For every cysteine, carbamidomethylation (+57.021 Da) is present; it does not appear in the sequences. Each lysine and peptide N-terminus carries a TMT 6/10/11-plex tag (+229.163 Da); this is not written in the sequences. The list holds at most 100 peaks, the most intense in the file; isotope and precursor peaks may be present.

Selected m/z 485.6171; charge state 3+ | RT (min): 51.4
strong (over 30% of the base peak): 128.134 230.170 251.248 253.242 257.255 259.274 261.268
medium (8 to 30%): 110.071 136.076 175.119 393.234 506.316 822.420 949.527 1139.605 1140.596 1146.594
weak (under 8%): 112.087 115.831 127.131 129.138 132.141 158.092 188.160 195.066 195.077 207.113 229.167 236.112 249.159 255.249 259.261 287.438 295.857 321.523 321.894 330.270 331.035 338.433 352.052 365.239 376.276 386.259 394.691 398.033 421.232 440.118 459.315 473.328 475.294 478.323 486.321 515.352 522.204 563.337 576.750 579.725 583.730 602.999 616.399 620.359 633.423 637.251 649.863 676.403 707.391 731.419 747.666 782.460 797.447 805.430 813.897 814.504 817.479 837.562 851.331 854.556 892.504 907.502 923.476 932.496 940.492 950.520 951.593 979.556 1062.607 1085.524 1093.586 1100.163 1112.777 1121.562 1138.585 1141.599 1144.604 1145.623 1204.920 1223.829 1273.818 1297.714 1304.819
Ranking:
#1 YIGGSDTKR [0.99]
Modifications: only the fixed ones
Calculated monoisotopic mass: 1453.8295 Da
Mass error: -0.0 ppm
Share of listed intensity explained: 30%
Bond coverage: 7 of 8
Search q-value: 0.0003
Precursor neutral mass: 1453.829 Da
Order not shown by the fragments: T7-K8
Explained peaks:
ion	m/z
tag reporter	128.13
intact tag	230.17
y1+	175.12
b1+	393.23
b6+	822.42
Y immonium	136.08
y7+	949.53
b2+	506.32
a1+	365.24
y7-NH3+	932.50
b4+	620.36
y8+	1062.61
b3+	563.34
tag reporter	127.13
a2+	478.32
y3+	633.42
y2-NH3+	515.35
y4-NH3+	731.42
b5+	707.39
y6+	892.50
R-NH3 immonium	112.09
y3-NH3+	616.40
y1-NH3+	158.09
y5-H2O+	817.48
tag reporter	129.14

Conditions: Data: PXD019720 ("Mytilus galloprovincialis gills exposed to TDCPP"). Sample from Mytilus galloprovincialis. The sample: run type: fraction series; material: gills; mixed conditions: control, solvent control (acetone) and TDCPP 10 µg/L at 7 and 28 days; extract: high pH reversed-phase peptide fraction; fraction: fraction 5. Proteolytic enzyme: trypsin. Instrument = LTQ Orbitrap Elite.